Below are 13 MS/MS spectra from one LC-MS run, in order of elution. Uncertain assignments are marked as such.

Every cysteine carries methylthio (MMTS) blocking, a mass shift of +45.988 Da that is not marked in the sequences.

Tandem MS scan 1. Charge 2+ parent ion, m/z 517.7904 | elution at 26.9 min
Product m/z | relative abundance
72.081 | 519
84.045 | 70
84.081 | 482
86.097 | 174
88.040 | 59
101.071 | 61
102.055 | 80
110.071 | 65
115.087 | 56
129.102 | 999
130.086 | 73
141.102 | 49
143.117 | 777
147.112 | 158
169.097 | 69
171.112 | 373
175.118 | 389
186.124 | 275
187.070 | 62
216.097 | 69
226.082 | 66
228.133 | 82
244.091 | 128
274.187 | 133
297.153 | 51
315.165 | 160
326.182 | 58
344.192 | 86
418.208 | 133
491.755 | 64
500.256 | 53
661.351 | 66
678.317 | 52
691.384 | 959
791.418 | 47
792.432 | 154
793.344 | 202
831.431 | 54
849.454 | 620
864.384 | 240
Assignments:
| m/z | ion |
|---|---|
| 175.118 | y1 +R |
| 691.384 | y6 |
| 792.432 | y7 +T |
| 849.454 | y8 +G |
| 186.124 | b2 +GK |
| 344.192 | b4 +GT |
| 169.097 | b2-NH3 |
| 326.182 | b4-H2O |
| 84.081 | imm. K-NH3 |
ID: GKGTPSFGKR
Certainty: 85%
Alternatives: nothing close

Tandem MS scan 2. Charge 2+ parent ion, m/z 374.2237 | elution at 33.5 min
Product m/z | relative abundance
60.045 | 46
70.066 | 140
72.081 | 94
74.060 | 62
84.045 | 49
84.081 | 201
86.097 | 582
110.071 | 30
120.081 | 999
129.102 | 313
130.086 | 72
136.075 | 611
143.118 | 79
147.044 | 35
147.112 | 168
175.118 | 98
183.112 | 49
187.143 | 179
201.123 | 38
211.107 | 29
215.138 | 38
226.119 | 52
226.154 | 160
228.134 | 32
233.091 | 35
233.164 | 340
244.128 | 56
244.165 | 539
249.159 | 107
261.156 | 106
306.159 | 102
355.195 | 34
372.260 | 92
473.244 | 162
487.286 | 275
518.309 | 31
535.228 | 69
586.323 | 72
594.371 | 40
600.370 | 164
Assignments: no ion series assigned
ID: unidentified

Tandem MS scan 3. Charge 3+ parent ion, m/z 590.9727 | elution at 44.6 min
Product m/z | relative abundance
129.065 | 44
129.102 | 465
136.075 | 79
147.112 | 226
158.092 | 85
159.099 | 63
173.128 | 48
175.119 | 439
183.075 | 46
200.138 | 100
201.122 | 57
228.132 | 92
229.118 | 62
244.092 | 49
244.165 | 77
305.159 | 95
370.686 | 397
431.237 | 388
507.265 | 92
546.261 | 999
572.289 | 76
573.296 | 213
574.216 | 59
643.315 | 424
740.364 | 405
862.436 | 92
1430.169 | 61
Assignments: no ion series assigned
ID: none found

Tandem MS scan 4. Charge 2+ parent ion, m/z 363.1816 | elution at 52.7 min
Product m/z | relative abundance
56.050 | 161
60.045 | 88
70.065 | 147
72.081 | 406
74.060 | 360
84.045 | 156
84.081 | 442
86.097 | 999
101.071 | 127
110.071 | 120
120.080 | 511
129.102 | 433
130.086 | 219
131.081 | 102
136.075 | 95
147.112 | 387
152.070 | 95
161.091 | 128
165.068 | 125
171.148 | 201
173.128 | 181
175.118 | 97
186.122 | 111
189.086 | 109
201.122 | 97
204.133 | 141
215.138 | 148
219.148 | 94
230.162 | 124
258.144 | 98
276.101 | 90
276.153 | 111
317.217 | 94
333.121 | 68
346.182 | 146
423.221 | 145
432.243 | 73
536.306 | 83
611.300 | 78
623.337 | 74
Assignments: no ion series assigned
ID: no confident match

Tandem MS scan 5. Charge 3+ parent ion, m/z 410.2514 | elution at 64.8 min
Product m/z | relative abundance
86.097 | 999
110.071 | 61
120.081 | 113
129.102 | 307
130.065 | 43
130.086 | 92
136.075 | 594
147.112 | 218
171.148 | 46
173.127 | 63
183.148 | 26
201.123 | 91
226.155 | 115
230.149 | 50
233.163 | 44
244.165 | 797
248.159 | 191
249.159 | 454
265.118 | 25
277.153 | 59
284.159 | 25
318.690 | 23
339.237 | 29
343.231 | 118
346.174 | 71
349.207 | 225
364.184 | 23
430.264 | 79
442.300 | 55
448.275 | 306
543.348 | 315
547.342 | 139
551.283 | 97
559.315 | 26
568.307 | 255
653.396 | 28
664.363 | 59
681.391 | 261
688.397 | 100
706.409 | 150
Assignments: no ion series assigned
ID: unknown

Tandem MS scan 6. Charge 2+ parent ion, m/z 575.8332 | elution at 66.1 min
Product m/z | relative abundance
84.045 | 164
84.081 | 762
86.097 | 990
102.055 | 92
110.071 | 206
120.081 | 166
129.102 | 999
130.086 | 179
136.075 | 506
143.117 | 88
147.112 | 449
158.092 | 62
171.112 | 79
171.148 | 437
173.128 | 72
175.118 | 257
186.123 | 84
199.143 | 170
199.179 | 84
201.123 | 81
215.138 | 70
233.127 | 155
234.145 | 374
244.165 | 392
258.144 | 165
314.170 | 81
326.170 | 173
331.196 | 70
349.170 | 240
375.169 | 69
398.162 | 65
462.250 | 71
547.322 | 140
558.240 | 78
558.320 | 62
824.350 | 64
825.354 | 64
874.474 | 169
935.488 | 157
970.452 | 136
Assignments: no ion series assigned
ID: unidentified

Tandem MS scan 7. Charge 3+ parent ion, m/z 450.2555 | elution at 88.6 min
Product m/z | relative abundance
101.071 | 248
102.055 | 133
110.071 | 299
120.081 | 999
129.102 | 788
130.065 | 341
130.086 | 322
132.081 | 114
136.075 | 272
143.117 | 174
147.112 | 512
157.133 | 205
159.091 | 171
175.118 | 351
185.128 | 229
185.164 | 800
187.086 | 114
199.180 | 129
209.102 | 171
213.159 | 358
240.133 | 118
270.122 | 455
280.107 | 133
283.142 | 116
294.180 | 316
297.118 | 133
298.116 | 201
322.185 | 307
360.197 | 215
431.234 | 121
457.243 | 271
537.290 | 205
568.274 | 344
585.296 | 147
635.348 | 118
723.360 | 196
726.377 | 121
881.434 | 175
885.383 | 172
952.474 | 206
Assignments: no ion series assigned
ID: unassigned

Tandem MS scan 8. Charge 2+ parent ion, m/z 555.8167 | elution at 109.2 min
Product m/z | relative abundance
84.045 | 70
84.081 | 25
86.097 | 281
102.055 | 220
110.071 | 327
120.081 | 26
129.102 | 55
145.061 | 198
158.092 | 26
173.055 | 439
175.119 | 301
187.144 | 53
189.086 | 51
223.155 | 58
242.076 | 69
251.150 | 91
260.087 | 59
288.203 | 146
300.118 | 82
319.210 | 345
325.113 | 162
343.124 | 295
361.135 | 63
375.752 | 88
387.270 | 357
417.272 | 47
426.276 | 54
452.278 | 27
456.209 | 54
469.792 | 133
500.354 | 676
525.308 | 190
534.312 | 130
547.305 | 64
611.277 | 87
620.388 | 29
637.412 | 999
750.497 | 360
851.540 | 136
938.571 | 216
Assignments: no ion series assigned
ID: no reliable match

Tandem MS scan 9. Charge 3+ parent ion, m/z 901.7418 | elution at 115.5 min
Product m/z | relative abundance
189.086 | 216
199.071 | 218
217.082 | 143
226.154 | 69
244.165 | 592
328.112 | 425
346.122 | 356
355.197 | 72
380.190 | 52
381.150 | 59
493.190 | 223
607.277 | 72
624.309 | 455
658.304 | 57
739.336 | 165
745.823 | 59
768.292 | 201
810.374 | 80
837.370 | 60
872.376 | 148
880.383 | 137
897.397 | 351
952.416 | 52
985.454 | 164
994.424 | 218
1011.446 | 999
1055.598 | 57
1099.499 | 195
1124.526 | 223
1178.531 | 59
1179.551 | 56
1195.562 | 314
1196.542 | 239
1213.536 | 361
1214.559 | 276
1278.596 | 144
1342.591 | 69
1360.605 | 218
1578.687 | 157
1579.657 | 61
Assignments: no ion series assigned
ID: unassigned

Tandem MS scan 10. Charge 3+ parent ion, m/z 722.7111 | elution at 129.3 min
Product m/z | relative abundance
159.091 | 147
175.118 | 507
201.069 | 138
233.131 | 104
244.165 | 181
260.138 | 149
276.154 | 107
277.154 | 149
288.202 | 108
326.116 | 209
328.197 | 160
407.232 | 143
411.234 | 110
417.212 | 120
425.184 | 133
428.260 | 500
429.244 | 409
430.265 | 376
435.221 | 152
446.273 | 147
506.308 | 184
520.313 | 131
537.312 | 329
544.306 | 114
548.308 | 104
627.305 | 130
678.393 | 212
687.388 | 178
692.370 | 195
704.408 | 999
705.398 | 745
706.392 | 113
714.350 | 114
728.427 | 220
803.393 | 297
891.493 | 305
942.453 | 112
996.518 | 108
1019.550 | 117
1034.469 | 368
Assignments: no ion series assigned
ID: unknown

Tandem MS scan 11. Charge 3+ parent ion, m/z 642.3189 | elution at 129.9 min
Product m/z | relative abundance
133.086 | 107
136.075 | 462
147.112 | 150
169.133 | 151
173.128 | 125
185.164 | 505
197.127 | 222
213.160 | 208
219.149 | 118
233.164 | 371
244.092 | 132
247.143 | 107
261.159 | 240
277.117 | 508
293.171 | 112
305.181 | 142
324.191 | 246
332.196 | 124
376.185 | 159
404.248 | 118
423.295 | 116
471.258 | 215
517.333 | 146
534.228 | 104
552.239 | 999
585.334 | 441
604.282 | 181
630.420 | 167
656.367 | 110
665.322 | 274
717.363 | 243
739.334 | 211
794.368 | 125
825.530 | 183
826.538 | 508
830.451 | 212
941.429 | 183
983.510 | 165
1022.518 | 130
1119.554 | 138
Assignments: no ion series assigned
ID: none found

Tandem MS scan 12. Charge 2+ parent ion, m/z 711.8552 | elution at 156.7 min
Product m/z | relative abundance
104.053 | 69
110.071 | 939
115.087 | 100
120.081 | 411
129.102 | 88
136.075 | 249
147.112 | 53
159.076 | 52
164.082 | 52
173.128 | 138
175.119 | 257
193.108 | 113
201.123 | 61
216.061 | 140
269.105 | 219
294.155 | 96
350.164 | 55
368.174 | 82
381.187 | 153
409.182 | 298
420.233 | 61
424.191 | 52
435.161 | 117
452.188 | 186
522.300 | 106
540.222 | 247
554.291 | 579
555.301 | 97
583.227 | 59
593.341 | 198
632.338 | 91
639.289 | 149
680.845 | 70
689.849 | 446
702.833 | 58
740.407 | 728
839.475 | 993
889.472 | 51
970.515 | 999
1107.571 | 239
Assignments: no ion series assigned
ID: no peptide assigned

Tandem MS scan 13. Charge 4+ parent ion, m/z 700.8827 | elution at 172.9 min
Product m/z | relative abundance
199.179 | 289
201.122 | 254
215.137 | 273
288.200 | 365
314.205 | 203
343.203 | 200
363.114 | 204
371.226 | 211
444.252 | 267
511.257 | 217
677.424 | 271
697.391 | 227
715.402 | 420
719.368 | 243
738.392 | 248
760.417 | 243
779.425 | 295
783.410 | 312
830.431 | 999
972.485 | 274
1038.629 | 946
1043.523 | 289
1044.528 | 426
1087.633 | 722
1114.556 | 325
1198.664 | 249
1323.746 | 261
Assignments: no ion series assigned
ID: unidentified

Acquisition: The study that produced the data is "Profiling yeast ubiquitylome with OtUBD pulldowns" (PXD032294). The sample under study is from Saccharomyces cerevisiae. Sample details: material: whole cell lysate, affinity pulldown eluate; medium: YPD; time: mid-exponential phase. The peptides result from digestion with trypsin. Acquired on Q Exactive.